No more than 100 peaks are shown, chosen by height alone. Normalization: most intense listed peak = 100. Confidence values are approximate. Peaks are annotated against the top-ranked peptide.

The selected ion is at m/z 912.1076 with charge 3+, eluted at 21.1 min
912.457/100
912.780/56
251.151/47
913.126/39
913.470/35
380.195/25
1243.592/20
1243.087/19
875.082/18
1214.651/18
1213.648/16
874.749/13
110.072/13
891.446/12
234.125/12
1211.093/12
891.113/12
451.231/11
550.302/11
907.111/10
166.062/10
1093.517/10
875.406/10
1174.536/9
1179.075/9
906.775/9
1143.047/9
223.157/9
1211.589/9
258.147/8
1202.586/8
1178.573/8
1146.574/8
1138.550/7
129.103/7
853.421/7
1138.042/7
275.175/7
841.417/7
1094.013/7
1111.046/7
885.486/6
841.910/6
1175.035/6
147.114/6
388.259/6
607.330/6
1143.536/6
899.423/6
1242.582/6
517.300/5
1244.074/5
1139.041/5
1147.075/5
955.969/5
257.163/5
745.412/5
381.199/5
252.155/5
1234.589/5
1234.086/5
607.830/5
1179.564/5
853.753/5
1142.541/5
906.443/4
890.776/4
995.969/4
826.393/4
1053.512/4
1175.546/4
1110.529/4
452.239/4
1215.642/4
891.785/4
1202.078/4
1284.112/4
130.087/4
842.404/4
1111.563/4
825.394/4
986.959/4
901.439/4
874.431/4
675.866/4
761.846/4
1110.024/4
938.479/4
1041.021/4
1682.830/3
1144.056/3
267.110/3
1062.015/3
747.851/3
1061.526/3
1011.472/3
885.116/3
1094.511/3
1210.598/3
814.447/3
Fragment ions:
110.072 → H immonium
129.103 → y1-18
130.087 → y1-17
147.114 → y1
223.157 → a2
251.151 → b2
252.155 → b2+i
257.163 → y2-18
258.147 → y2-17
267.110 → internal HE
275.175 → y2
380.195 → b3
381.199 → b3+i
388.259 → y3
451.231 → b4
517.300 → y4
550.302 → b5
607.330 → y11^2
607.830 → y11^2+i
675.866 → y12^2
745.412 → y6
825.394 → b7
841.417 → y15^2
890.776 → prec-64^3
891.113 → prec-64^3+i
891.446 → prec-64^3+2i
891.785 → prec-64^3+3i
906.443 → prec-17^3
906.775 → prec-17^3+i
907.111 → prec-17^3+2i
938.479 → b8
986.959 → b18-17^2
1053.512 → b9
1142.541 → y20^2
1143.047 → y20^2+i
1213.648 → y11
1214.651 → y11+i
1234.086 → y22-17^2
1234.589 → y22-17^2+i
1242.582 → y22^2
Shortlist: {"LHEAVM(+15.99)QIDSEDHPGNTVVEELQK": "99%"}
Elemental formula: C115H184N32O43S; Calculated mass: 2733.2916 Da; Share of listed intensity explained: 36%; Cleavages seen: 14 of 23; Protein: Protein GrpE (grpE, A0A8S0VVF0); Protein positions: 219-242; Neutral mass: 2733.301 Da; Order not shown by the fragments: L1-H2, M6-Q7, S10-D12, P14-V18, V19-E20

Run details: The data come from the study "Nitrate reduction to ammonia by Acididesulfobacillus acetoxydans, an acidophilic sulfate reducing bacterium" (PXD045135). The biological material was derived from Acididesulfobacillus acetoxydans. The sample: strain: DSM 29876; material: cells; medium: anoxic basal medium with glycerol and yeast extract; time: mid-exponential phase; treatment: sulfate as electron acceptor (20 mM sulfate). Digest: trypsin. Acquisition details: instrument Orbitrap Exploris 480, fragmentation HCD.